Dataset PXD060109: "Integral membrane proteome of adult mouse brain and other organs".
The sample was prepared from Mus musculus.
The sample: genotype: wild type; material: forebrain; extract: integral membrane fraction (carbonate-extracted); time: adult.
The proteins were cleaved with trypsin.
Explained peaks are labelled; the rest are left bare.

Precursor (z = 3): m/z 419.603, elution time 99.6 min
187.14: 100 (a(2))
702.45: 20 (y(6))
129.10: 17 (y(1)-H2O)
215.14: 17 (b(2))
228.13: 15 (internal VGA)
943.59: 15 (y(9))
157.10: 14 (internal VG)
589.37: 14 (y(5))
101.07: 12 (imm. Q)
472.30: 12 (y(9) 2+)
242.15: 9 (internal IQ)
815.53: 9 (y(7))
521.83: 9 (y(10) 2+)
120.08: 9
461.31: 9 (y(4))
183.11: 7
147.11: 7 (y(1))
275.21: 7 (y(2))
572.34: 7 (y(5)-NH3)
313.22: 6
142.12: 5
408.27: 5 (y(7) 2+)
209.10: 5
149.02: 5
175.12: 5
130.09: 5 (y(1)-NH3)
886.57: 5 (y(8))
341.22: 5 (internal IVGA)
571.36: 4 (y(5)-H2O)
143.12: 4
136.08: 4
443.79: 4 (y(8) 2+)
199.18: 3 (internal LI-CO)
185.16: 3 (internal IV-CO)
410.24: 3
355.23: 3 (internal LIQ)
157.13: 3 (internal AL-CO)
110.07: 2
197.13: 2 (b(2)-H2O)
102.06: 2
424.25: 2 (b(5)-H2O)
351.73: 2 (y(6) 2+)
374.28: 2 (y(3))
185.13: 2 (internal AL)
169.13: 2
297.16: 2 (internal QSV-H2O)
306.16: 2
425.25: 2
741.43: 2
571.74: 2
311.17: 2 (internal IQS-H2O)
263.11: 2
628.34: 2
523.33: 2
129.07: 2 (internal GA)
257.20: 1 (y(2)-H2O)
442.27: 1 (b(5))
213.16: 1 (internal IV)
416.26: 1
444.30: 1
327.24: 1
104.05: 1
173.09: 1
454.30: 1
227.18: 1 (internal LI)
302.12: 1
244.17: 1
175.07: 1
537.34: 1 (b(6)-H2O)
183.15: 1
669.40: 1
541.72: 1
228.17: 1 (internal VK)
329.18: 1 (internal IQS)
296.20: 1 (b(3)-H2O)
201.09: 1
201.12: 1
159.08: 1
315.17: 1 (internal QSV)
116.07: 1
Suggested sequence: TIVGALIQSVKK
Confidence in the match: 0.99
PTMs: none | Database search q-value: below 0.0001 | Measured neutral mass: 1255.787 Da | Residues whose order the peaks leave open: T1-I2